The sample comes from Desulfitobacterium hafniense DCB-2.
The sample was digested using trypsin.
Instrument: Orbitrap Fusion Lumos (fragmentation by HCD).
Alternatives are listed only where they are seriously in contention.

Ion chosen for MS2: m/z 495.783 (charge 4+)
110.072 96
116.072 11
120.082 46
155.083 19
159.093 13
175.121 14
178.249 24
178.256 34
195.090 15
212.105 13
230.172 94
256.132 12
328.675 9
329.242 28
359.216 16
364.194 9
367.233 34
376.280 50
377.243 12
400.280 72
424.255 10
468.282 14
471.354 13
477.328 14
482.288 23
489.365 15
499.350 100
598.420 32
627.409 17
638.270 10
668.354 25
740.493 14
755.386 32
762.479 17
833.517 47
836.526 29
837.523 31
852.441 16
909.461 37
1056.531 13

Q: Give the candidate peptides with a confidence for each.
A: (tmt)-VAVVPGTAFGPSGEGHIR (confident)

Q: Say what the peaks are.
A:
110.072  Imm-H
120.082  Imm-F
155.083  int PG
175.121  y1
195.090  int GH
230.172  tag ion
256.132  int PGT
329.242  b1
400.280  b2
471.354  a3
482.288  y4
499.350  b3
598.420  b4
668.354  y6
755.386  y7
852.441  y8
909.461  y9
1056.531  y10

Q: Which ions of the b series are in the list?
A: b1, b2, b3 and b4.